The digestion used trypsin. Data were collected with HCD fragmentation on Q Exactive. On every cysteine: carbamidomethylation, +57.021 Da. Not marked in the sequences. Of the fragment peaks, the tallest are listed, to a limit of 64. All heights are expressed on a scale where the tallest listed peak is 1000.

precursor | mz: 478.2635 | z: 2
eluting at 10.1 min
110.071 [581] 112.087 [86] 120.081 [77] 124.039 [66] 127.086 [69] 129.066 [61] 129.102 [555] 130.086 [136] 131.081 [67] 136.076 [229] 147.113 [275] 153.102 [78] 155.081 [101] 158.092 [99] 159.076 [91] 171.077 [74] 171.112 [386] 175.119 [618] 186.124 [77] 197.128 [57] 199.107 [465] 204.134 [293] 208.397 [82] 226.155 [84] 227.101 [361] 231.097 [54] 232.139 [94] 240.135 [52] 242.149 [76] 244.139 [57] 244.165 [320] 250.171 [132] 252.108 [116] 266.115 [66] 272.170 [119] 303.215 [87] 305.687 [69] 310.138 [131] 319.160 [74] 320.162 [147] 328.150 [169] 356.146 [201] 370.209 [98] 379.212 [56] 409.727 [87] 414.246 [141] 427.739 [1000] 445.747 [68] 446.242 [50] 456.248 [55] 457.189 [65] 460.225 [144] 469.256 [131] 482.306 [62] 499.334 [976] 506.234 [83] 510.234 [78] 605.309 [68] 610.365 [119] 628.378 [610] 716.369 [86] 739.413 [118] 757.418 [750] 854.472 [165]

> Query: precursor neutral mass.
Applying (m/z − 1.00728) × 2 yields 954.512 Da.

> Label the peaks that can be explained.
427.74 is y7^2+; 499.33 is y4; 757.42 is y6; 175.12 is y1; 628.38 is y5; 199.11 is b2; 171.11 is a2; 227.10 is int(PE); 356.15 is int(PEE); 328.15 is b3; 854.47 is y7; 250.17 is y4^2+; 469.26 is prec-18^2+; 310.14 is b3-18; 610.37 is y5-18; 739.41 is y6-18; 158.09 is y1-17; 370.21 is y6-18^2+; 303.22 is y2; 112.09 is imm(R-17); 305.69 is y5-18^2+; 457.19 is b4; 482.31 is y4-17; 197.13 is int(PV); 379.21 is y6^2+

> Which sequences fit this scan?
TPEEPVKR
Confidence: confident, 99%

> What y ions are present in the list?
y1, y2, y4, y5, y6 and y7.

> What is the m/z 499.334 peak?
The peak at m/z 499.334 is the ion y4, which here means the last 4 residues (PVKR), charge 1+.

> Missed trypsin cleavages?
No cut occurred after K7, so the count is 1.

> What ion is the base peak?
The ion y7^2+ accounts for m/z 427.739: the last 7 residues (PEEPVKR), charge 2+.